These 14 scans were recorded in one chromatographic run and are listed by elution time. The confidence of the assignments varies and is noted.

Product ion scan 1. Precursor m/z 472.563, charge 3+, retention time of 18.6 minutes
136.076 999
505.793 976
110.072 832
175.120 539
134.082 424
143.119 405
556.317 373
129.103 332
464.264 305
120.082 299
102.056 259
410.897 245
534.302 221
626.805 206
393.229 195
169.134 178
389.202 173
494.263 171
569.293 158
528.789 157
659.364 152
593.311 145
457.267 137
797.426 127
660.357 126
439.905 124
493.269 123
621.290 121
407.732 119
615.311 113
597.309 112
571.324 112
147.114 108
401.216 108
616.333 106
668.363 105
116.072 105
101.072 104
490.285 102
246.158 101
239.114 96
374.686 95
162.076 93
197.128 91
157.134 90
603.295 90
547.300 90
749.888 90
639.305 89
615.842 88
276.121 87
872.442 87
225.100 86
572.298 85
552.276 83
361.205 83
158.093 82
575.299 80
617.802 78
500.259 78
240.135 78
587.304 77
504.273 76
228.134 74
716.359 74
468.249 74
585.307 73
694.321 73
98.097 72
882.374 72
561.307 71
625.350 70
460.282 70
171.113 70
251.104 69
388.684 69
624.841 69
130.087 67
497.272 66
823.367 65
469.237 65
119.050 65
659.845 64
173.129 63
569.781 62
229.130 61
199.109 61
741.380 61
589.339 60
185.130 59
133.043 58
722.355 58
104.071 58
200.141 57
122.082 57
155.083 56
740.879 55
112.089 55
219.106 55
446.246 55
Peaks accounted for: 136.08 (Imm-Y); 175.12 (y1); 464.26 (y4); 120.08 (Imm-F); 102.06 (Imm-E); 534.30 (b4); 626.81 (y10^2); 393.23 (y3); 569.29 (y9^2); 593.31 (y5); 621.29 (b10^2); 246.16 (y2); 158.09 (y1-NH3); 575.30 (y5-H2O); 617.80 (y10-H2O^2); 694.32 (b5); 882.37 (y7); 251.10 (a2); 823.37 (b6); 229.13 (y2-NH3); 133.04 (Imm-C(cam)); 722.36 (y6); 112.09 (Imm-R-NH3)
Suggested sequence: YDK(me)IC(cam)EEAFAR (fairly confident, 85%)
Formula: C62H94N16O20S
Cleavages seen: 9 of 10
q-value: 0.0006
Protein's organism: Homo sapiens

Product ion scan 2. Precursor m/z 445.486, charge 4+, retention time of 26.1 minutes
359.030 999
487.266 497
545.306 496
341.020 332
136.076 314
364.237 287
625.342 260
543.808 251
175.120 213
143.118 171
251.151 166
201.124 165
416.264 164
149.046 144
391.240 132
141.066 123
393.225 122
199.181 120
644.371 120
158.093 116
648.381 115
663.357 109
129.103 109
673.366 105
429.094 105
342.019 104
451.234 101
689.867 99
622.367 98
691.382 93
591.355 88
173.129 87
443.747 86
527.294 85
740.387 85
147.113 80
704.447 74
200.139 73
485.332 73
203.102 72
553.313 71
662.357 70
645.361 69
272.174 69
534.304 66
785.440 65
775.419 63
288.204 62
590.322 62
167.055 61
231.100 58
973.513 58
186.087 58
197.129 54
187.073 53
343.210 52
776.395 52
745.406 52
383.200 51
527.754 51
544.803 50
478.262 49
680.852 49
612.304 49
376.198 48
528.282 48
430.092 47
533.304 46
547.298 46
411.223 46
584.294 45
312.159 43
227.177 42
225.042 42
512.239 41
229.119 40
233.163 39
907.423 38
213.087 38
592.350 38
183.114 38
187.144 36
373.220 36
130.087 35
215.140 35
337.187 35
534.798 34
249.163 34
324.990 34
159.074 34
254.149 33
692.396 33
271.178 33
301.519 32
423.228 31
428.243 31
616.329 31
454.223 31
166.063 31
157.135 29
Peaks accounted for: 487.27 (y8^2); 136.08 (Imm-Y); 625.34 (y10^2); 543.81 (y9^2); 175.12 (y1); 393.23 (y6^2); 158.09 (y1-NH3); 648.38 (y5); 689.87 (y11^2); 443.75 (y7^2); 740.39 (y12^2); 272.17 (y2); 785.44 (y6); 973.51 (y8); 187.07 (b2); 343.21 (y3); 383.20 (b4-H2O); 478.26 (y8-H2O^2); 680.85 (y11-H2O^2); 512.24 (b5-H2O); 534.80 (y9-H2O^2); 159.07 (a2); 616.33 (y10-H2O^2)
Suggested sequence: ADLTEYLSTHYK(me)APR (fairly confident, 90%)
Formula: C80H123N21O25
Cleavages seen: 12 of 14
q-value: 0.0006
Protein's organism: Homo sapiens

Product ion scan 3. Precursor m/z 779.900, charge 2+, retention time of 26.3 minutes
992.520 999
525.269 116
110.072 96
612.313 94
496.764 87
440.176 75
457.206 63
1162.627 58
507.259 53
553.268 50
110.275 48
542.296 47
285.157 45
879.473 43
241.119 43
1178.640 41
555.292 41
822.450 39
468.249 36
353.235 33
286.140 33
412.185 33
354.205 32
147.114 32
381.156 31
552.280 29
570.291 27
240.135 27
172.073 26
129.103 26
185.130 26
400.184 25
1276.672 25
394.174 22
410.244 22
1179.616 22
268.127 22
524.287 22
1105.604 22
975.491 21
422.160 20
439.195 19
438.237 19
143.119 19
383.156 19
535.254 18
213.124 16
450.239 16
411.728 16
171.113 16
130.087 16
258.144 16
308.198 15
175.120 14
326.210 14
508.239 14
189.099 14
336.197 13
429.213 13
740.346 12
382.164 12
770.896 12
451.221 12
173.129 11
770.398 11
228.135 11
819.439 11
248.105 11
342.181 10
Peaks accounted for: no assignments
Suggested sequence: unidentified

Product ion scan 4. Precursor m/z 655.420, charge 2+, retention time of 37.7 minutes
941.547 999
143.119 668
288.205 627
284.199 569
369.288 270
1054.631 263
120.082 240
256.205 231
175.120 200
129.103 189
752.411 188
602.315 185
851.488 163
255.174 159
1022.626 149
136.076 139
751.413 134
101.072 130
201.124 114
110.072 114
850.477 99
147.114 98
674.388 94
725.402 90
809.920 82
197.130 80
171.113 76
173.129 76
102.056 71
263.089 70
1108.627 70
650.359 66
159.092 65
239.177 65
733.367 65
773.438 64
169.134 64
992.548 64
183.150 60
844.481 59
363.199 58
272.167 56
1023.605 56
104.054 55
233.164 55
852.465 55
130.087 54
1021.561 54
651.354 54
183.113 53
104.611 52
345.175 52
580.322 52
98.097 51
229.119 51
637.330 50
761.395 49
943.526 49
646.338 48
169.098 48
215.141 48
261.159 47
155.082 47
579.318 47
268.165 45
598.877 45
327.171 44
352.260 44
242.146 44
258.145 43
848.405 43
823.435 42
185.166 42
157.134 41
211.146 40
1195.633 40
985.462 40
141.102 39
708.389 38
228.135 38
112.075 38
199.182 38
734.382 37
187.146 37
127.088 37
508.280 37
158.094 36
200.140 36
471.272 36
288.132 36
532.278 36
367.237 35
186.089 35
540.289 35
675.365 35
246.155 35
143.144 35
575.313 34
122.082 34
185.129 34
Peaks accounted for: 941.55 (y9); 288.21 (y2); 369.29 (b3); 1054.63 (y10); 256.21 (b2); 175.12 (y1); 1022.63 (b10); 674.39 (y6); 239.18 (b2-NH3); 844.48 (y8); 268.17 (internal-PAV); 598.88 (y11^2); 352.26 (b3-NH3); 158.09 (y1-NH3); 471.27 (y9^2); 367.24 (internal-PAVV); 575.31 (y5)
Suggested sequence: LK(me)LPAVVTADLR (fairly confident, 90%)
Formula: C60H108N16O16
Cleavages seen: 8 of 11
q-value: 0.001
Protein's organism: Homo sapiens

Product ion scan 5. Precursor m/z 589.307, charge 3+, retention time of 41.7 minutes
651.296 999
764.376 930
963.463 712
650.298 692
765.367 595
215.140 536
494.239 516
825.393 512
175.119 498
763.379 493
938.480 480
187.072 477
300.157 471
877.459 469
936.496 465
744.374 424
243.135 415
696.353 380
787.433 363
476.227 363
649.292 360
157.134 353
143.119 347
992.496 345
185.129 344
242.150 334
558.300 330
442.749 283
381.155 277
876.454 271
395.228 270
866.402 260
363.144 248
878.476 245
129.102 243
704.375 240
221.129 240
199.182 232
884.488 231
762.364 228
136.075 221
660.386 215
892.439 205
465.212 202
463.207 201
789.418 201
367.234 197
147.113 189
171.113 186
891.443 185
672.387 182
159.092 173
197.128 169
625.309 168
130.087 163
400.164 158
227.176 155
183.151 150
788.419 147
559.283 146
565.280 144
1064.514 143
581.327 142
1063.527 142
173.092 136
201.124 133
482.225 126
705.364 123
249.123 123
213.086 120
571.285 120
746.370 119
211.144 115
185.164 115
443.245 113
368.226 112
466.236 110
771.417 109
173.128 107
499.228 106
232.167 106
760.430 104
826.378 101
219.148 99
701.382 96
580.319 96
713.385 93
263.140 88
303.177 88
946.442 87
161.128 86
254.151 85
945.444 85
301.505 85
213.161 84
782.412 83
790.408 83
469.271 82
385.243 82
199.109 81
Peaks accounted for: 963.46 (y8); 765.37 (y6); 494.24 (b5); 175.12 (y1); 476.23 (b5-H2O); 381.16 (b4); 866.40 (y7); 363.14 (b4-H2O); 704.38 (b7); 565.28 (y4); 482.23 (y8^2); 946.44 (y8-NH3); 945.44 (y8-H2O)
Suggested sequence: (fo)-HGGTIPIVPTAEFQDR (fairly confident, 85%)
Formula: C78H120N22O25
Cleavages seen: 8 of 15
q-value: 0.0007
Protein's organism: Homo sapiens

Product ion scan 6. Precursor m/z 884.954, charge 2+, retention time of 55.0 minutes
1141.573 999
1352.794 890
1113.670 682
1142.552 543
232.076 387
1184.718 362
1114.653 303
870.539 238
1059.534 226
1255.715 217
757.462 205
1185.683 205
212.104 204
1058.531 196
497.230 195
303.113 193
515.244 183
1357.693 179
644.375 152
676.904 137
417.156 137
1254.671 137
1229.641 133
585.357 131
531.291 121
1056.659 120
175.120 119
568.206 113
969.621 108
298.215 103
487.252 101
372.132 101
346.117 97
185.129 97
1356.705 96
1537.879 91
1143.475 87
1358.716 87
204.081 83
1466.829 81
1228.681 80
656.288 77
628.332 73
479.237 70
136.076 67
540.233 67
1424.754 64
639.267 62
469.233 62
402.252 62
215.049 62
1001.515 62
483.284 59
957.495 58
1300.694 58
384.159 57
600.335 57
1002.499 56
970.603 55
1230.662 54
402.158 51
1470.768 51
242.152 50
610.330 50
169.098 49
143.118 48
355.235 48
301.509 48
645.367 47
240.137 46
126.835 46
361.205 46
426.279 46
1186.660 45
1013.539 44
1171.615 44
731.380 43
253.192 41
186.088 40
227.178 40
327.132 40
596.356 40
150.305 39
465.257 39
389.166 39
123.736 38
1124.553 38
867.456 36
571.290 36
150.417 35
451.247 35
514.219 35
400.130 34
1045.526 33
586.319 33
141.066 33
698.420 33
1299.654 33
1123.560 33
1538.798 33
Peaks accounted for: 1141.57 (y9); 497.23 (b5-H2O); 515.24 (b5); 1254.67 (y10); 175.12 (y1); 487.25 (a5); 628.33 (b6); 479.24 (y7^2); 1424.75 (y12); 957.50 (y7); 600.34 (a6); 402.16 (b4); 610.33 (b6-H2O); 361.21 (y2); 731.38 (y5); 327.13 (b3-H2O); 1124.55 (y9-NH3); 571.29 (y9^2); 1123.56 (y9-H2O)
Suggested sequence: E(cam)SAGLIPSPELQEWR (doubtful, 25%); or (cam)-ESAGLIPSPELQEWR (doubtful, 15%)
Too few site-determining ions to place the modification firmly.

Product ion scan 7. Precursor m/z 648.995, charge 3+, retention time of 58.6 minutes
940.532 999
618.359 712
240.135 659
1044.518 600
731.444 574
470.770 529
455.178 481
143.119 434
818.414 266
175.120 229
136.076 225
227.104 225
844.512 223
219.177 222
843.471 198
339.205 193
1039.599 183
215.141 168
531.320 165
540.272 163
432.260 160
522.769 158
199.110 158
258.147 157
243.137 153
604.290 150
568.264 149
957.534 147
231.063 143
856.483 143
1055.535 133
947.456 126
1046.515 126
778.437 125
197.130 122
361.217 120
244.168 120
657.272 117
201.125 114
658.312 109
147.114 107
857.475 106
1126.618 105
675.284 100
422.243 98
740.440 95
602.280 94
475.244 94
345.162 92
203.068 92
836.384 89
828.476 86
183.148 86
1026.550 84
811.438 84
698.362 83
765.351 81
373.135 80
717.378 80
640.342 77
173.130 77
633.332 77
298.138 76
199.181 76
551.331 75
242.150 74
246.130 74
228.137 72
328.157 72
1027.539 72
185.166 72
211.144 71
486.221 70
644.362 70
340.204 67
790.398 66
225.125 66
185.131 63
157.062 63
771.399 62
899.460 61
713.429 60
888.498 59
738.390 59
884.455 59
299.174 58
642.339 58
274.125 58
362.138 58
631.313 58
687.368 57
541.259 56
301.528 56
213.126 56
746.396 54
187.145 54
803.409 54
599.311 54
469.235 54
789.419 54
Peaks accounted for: 1044.52 (y8); 818.41 (y6); 175.12 (y1); 522.77 (y8^2); 604.29 (y4); 947.46 (y7); 657.27 (b7-H2O); 675.28 (b7); 475.24 (y3); 345.16 (b3); 717.38 (y5); 246.13 (a2); 884.46 (y16-NH3^2); 274.13 (b2)
Suggested sequence: C(cam)LAGGESLLPETLENWR (confident, 99%)
Formula: C84H133N23O28S
Cleavages seen: 10 of 16
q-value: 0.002
Protein's organism: Homo sapiens

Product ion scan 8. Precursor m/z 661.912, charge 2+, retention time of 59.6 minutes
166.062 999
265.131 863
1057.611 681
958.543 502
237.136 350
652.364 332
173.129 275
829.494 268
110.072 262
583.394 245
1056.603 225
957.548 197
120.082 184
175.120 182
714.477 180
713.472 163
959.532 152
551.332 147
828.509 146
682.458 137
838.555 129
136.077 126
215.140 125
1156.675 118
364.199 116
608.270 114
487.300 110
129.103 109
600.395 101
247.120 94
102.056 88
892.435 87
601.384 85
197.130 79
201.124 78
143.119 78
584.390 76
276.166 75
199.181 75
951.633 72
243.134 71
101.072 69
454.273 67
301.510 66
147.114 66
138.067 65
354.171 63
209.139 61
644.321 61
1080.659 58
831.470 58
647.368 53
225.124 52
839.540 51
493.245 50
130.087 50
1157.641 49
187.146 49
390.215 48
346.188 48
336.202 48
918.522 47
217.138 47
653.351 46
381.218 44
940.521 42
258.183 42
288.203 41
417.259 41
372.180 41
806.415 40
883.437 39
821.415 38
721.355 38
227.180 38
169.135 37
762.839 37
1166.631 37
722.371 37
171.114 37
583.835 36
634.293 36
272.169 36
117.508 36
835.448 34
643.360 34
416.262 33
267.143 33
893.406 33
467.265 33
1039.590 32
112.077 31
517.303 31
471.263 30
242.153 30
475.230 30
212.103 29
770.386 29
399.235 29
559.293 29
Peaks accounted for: 583.39 (y5); 175.12 (y1); 682.46 (y6); 838.56 (y7); 215.14 (a2); 102.06 (a1); 951.63 (y8); 243.13 (b2); 354.17 (b3-H2O); 1080.66 (y9); 225.12 (b2-H2O); 372.18 (b3); 467.27 (b8-NH3^2)
Suggested sequence: ELELK(fo)VPLVVR (tentative, 40%)

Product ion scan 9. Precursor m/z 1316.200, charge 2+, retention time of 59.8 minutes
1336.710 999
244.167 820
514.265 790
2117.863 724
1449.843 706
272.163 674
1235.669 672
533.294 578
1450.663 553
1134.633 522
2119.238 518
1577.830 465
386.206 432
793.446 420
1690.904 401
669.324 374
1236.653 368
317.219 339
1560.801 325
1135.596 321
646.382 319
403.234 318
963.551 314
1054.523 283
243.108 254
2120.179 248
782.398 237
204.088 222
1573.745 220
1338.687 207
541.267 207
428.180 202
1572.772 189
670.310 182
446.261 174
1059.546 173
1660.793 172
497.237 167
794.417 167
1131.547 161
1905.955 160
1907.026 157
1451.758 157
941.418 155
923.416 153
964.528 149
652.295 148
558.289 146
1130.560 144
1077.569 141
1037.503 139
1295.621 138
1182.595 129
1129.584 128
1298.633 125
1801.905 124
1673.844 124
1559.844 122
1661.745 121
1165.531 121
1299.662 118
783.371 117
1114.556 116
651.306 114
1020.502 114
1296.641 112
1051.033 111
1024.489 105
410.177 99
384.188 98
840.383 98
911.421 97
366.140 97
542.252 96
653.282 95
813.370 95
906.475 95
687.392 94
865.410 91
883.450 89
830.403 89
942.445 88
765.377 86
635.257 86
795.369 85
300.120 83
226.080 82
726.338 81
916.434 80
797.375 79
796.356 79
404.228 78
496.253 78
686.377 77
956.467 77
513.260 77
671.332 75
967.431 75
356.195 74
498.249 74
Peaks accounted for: 1336.71 (y13); 244.17 (a2); 514.27 (b4); 272.16 (b2); 1235.67 (y12); 533.29 (y5); 1134.63 (y11); 1577.83 (y15); 386.21 (b3); 793.45 (y7); 1690.90 (y16); 669.32 (internal-PDSQLQ); 317.22 (y3); 1560.80 (y15-NH3); 646.38 (y6); 963.55 (y9); 1054.52 (b9); 243.11 (internal-NQ); 428.18 (internal-QPDS); 446.26 (y4); 1059.55 (y20^2); 497.24 (b4-NH3); 941.42 (b8); 923.42 (b8-H2O); 1037.50 (b9-NH3); 1182.60 (b10); 1559.84 (y15-H2O); 1165.53 (b10-NH3); 1051.03 (y20-NH3^2); 813.37 (b7); 795.37 (b7-H2O); 300.12 (internal-PDS); 726.34 (b6); 796.36 (b7-NH3); 496.25 (b4-H2O); 356.20 (internal-LNQ)
Suggested sequence: (cam)-TLNQPDSQLQLTTGNGLFLSEGLK (tentative, 50%)

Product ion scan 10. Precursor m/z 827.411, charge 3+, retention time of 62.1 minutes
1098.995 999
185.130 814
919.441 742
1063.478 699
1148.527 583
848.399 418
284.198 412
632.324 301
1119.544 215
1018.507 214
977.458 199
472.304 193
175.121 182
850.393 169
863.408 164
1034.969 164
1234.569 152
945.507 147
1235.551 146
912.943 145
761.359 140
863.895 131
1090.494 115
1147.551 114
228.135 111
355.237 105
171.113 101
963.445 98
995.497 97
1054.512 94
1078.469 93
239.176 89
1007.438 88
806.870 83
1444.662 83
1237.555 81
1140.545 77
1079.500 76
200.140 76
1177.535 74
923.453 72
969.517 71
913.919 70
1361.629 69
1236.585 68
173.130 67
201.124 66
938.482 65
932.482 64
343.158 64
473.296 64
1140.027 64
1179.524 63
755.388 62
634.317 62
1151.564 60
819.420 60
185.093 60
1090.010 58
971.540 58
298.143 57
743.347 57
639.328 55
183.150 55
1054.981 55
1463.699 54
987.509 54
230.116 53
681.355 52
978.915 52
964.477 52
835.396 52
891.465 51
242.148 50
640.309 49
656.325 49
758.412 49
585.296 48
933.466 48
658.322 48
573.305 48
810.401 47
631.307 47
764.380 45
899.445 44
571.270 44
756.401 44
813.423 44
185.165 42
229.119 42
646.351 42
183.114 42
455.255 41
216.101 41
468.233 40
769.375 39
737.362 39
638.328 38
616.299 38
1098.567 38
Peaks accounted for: 1099.00 (y20^2); 185.13 (b2); 919.44 (y8); 1063.48 (y19^2); 1148.53 (y21^2); 848.40 (y7); 284.20 (b3); 632.32 (y5); 1119.54 (y10); 1018.51 (y9); 977.46 (y17^2); 175.12 (y1); 863.41 (y15^2); 1034.97 (y18^2); 1234.57 (y11); 912.94 (y16^2); 761.36 (y6); 1090.49 (y20-NH3^2); 1147.55 (b11); 228.14 (y4-NH3^2); 355.24 (b4); 171.11 (internal-VA); 806.87 (y14^2); 173.13 (internal-TV-CO); 201.12 (internal-TV); 343.16 (internal-VAGD); 1140.03 (y21-NH3^2); 755.39 (b8); 185.09 (internal-PS); 1090.01 (y20-H2O^2); 743.35 (y6-H2O); 1054.98 (y19-NH3^2); 242.15 (internal-IQ); 656.33 (b7); 658.32 (y12-H2O^2); 229.12 (internal-EV); 183.11 (internal-TV-H2O); 455.26 (y4-NH3)
Suggested sequence: AIVAGDEVIQEVDTVASEC(cam)PSLR + a sodium ion in place of a proton (+21.982 Da) (site open) (fairly confident, 90%)

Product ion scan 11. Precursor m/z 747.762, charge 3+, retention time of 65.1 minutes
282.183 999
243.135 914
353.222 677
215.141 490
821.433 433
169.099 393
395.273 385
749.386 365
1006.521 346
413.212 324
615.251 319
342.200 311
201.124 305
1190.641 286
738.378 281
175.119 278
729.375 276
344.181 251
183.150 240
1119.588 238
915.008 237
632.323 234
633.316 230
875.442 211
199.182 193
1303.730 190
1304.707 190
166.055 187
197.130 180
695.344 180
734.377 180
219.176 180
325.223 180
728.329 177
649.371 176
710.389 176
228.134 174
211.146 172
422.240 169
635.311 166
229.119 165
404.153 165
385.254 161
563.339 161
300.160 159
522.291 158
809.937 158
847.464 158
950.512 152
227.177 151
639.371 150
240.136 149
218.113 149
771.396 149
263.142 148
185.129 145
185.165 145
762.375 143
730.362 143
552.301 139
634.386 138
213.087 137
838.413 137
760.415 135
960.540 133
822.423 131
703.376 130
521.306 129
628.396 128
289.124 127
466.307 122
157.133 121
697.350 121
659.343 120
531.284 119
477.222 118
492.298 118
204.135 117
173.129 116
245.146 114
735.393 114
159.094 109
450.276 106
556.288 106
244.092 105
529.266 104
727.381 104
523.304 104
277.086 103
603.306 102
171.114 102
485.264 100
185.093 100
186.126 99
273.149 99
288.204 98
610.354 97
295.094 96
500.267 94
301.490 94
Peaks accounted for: 243.14 (b2); 215.14 (a2); 1006.52 (y8); 342.20 (b3); 1190.64 (y10); 175.12 (y1); 1119.59 (y9); 915.01 (y16^2); 1303.73 (y11); 734.38 (y6); 522.29 (y4); 809.94 (y14^2); 950.51 (y17^2)
Suggested sequence: LEVAPISDIIAIK(cam)SPDTFVR (tentative, 40%)

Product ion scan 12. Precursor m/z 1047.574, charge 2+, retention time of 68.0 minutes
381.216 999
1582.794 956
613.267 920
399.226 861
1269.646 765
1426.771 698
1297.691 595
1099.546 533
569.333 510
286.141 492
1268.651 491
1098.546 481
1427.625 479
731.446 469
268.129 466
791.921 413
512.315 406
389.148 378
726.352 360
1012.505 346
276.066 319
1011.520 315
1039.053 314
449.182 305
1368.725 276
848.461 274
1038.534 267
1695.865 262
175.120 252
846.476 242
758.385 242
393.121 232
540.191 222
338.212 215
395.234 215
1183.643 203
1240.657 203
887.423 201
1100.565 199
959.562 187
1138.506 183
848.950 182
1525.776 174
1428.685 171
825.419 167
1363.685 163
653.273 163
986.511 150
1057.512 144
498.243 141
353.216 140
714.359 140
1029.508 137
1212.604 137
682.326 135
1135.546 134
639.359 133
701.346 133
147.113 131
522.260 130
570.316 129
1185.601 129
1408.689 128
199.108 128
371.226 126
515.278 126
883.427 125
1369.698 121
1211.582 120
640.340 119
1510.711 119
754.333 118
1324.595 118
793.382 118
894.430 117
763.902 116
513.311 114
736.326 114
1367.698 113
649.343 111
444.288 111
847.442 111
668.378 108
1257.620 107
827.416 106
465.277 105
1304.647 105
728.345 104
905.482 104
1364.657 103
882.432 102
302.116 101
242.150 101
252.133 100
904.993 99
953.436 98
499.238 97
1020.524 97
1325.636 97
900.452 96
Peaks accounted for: 381.22 (b4-H2O); 1582.79 (y16); 399.23 (b4); 1297.69 (y13); 569.33 (b6); 286.14 (b3); 731.45 (y7); 268.13 (b3-H2O); 791.92 (y16^2); 512.32 (b5); 1039.05 (precursor-NH3^2); 848.46 (y17^2); 175.12 (y1); 846.48 (y8); 1183.64 (y11); 1240.66 (y12); 959.56 (y9); 1525.78 (y15); 1363.69 (b14); 199.11 (b2); 515.28 (y10-NH3^2); 640.34 (y13-H2O^2); 649.34 (y13^2); 444.29 (y4); 904.99 (y18^2)
Suggested sequence: (fo)-VASLIGVEGGHSIDSSLGVLR (fairly confident, 90%)
Formula: C90H152N26O31
Cleavages seen: 13 of 20
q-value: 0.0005
Protein's organism: Homo sapiens

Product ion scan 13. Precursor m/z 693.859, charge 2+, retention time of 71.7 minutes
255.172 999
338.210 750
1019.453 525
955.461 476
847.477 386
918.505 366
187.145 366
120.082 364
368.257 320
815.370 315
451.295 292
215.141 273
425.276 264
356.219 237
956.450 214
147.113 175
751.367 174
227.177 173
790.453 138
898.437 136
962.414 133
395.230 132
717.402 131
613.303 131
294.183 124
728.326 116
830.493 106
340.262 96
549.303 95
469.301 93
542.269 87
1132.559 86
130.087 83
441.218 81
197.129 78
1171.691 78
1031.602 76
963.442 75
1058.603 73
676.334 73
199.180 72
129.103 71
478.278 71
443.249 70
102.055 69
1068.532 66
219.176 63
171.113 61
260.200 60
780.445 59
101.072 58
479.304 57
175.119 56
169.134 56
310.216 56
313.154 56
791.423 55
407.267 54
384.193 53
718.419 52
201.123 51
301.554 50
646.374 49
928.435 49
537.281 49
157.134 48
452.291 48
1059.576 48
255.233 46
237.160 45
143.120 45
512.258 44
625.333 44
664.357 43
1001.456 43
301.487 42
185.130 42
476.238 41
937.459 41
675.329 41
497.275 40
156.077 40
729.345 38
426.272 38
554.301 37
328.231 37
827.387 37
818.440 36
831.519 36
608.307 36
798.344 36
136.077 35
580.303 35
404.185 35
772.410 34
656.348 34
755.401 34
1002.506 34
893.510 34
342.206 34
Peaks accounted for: 255.17 (b2); 1019.45 (y9); 955.46 (y9-CH4SO); 120.08 (Imm-F); 368.26 (b3); 815.37 (y7); 425.28 (b4); 147.11 (y1); 751.37 (y7-CH4SO); 227.18 (a2); 898.44 (y8-CH4SO); 962.41 (y8); 395.23 (y3); 613.30 (y5); 294.18 (y2); 728.33 (y6); 340.26 (a3); 549.30 (y5-CH4SO); 542.27 (y4); 130.09 (y1-NH3); 129.10 (y1-H2O); 407.27 (b4-H2O); 237.16 (b2-H2O); 1001.46 (y9-H2O); 798.34 (y7-NH3)
Suggested sequence: (fo)-LLLGFSDAM(ox)TFK (tentative, 45%); or (fo)-ILLGFSDAM(ox)TFK (tentative, 45%)
The sequence fits with Ile and with Leu.

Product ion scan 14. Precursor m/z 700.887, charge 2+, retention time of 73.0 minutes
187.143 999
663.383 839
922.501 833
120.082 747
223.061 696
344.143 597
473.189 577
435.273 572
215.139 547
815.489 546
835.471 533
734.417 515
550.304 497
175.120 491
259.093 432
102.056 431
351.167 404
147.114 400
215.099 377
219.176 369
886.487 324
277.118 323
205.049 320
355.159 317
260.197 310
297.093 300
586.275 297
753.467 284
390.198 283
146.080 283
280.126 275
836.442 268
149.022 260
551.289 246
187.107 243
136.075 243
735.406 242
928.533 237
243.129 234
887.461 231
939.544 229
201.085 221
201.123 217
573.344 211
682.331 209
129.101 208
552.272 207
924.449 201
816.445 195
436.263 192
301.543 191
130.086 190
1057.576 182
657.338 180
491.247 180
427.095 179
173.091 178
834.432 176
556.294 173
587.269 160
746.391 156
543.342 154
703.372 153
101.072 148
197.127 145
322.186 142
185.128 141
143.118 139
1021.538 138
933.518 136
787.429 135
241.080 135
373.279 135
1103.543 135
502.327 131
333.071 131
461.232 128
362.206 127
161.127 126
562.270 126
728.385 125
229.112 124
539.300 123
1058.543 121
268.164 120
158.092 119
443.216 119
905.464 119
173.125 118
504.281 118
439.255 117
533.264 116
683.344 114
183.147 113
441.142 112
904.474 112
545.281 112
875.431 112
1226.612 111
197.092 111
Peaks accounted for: 344.14 (b3); 473.19 (b4); 815.49 (y7); 102.06 (Imm-E); 147.11 (y1); 215.10 (b2); 260.20 (y2); 586.28 (b5); 187.11 (a2); 129.10 (y1-H2O); 130.09 (y1-NH3); 373.28 (y3); 502.33 (y4); 197.09 (b2-H2O)
Suggested sequence: (fo)-SVEELLEAELLK (fairly confident, 90%)
Formula: C62H105N13O23
Cleavages seen: 8 of 11
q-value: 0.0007
Protein's organism: Homo sapiens

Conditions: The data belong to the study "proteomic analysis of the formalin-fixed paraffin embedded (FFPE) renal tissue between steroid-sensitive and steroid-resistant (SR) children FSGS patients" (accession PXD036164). The sample derives from Homo sapiens. FFPE sections deparaffinized (xylene, ethanol series), lysed/reduced/alkylated at 99°C, trypsin digested, C18 desalted; EASY-nLC 1200 C18 75 min gradient on Q Exactive HF-X, DDA, HCD. Recorded for this sample: material: kidney biopsy, formalin-fixed paraffin-embedded; clinical group: focal segmental glomerulosclerosis (children). The protease used was trypsin. Ions fragmented via HCD.